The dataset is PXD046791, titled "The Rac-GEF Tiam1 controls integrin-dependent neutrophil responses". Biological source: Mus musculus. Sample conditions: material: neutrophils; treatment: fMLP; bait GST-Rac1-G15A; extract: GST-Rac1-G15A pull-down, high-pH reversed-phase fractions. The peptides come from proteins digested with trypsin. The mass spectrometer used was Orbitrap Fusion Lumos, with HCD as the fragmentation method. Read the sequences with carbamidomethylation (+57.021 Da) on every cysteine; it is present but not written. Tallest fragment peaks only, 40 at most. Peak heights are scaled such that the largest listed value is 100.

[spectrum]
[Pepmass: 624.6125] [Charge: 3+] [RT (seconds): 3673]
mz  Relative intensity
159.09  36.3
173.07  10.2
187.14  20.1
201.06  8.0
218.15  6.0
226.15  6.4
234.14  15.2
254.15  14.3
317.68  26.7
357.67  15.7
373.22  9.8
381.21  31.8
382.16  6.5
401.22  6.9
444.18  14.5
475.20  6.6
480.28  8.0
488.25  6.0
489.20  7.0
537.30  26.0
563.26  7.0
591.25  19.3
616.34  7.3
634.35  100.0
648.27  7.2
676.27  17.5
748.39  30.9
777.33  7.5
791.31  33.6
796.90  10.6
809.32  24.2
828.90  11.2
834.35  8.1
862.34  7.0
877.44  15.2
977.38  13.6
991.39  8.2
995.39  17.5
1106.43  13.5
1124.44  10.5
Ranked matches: {"DGDRFW[Dioxidation]WENPGVFSK": "more likely than not", "DGDRFWW[Dioxidation]ENPGVFSK": "less likely"}
The peaks do not settle the modification site.
Peak identities, taking the likeliest candidate: 159.09 [immonium W] | 234.14 [y2] | 254.15 [internal PGV] | 317.68 [y6++] | 381.21 [y3] | 401.22 [internal PGVF] | 444.18 [b4] | 480.28 [y4] | 488.25 [internal PGVFS] | 489.20 [b7-H2O++] | 537.30 [y5] | 563.26 [a5] | 591.25 [b5] | 616.34 [y6-H2O] | 634.35 [y6] | 748.39 [y7] | 791.31 [b6-H2O] | 809.32 [b6] | 877.44 [y8] | 977.38 [b7-H2O] | 995.39 [b7] | 1106.43 [b8-H2O] | 1124.44 [b8]